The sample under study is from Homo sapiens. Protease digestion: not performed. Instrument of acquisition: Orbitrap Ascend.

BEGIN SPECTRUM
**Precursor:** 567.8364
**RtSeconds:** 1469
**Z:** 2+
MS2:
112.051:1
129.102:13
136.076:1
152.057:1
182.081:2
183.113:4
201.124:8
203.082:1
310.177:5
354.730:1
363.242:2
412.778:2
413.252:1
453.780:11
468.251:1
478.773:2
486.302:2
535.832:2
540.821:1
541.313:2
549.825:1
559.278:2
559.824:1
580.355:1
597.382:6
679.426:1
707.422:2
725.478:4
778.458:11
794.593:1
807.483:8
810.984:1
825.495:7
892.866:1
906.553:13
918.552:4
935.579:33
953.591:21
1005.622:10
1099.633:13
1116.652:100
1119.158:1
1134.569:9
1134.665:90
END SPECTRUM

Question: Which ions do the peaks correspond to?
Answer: 136.076 = immonium Y, 182.081 = y1, 201.124 = a2, 310.177 = y2, 413.252 = b7²⁺, 453.780 = y7²⁺, 679.426 = b6-H2O, 707.422 = y5, 778.458 = y6, 807.483 = b7-H2O, 825.495 = b7, 906.553 = y7, 935.579 = b8-H2O, 953.591 = b8, 1005.622 = y8, 1134.665 = p

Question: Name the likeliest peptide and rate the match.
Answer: EVKARLQKY (high, 99%)

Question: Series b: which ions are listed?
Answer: b7 and b8.

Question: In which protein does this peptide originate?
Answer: E3 ubiquitin-protein ligase CBL-B (CBLB, Q13191), residues 268 to 276.